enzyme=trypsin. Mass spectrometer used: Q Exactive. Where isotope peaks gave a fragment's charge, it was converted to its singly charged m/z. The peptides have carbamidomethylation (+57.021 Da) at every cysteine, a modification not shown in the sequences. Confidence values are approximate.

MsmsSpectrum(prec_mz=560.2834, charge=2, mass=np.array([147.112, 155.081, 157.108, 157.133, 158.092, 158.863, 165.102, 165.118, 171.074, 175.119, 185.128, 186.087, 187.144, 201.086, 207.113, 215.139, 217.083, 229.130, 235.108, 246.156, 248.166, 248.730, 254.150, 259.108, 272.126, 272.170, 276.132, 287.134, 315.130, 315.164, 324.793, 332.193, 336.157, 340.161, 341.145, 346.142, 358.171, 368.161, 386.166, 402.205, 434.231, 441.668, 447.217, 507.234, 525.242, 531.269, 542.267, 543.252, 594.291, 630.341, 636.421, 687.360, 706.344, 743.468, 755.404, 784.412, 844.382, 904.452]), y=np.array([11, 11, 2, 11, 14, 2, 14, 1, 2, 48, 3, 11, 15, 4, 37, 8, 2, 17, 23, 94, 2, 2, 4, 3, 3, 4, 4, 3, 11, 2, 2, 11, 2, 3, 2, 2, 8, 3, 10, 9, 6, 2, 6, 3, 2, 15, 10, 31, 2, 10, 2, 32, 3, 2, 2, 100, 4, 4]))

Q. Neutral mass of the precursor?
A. The calculation (m/z − 1.00728) × 2 returns 1118.552 Da.

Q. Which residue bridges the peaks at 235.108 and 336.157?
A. Observed 101.049, residue mass 101.048, matched to threonine (T).

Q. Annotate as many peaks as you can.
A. y1 +R (175.119); y2 +P (272.170); y4 +MQ (531.269); y5 +V (630.341); y6 +G (687.360); y7 +P (784.412); b2 +SF (235.108); b3 +T (336.157); y1-H2O (157.108); y1-NH3 (158.092); y8-H2O 2+ (434.231); a2 (207.113); internal PG (155.081); internal PGV (254.150)

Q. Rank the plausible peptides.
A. SFTPGVMQPR
Confidence in the match: 99%

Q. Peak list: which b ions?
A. b2 and b3.

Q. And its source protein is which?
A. Calcium uptake protein 1 homolog, mitochondrial (micu-1, Q95PZ2), residues 212 to 221.

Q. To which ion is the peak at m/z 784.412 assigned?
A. The peak at m/z 784.412 comes from y7, that is, the last 7 residues (PGVMQPR), charge 1+.

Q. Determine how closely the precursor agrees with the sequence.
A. Compared with the calculated m/z (560.2844), the error amounts to -1.8 ppm.